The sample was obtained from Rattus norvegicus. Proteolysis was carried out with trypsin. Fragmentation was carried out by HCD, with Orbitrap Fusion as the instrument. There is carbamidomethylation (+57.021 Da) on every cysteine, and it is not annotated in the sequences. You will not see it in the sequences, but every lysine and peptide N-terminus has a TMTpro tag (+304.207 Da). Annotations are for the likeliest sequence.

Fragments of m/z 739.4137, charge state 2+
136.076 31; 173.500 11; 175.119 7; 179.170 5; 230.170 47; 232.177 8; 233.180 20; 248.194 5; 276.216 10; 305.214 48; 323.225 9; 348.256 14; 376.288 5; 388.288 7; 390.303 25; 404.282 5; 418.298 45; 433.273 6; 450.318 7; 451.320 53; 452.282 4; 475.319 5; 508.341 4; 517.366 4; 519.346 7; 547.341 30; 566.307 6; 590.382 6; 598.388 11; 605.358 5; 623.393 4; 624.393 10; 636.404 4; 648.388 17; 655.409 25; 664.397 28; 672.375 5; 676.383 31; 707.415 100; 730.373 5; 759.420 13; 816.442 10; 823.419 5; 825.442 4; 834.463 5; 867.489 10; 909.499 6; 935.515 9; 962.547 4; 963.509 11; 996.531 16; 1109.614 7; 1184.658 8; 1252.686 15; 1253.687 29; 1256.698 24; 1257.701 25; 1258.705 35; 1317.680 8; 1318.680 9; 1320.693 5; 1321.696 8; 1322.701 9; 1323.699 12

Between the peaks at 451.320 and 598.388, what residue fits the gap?
A residue mass of 147.068, that of phenylalanine (F), matches the observed gap of 147.068.

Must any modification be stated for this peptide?
Yes. To report: oxidation on M4.

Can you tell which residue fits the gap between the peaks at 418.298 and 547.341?
A difference of 129.043 is observed; it matches glutamate (E), residue mass 129.043.

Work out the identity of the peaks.
305.214 = intact tag; 390.303 = a1; 418.298 = b1; 451.320 = y1; 519.346 = a2; 547.341 = b2; 598.388 = y2; 648.388 = a3; 655.409 = y3; 676.383 = b3; 707.415 = p-CH4SO(2+); 759.420 = b4-CH4SO; 816.442 = b5-CH4SO; 823.419 = b4; 867.489 = y5-CH4SO; 963.509 = b6-CH4SO; 996.531 = y6-CH4SO

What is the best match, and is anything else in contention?
LEEM[+15.9949]GFK
Est. probability: 90%
Not ruled out: IEEM[+15.9949]GFK (10%)
The I/L forms fit the peaks equally well.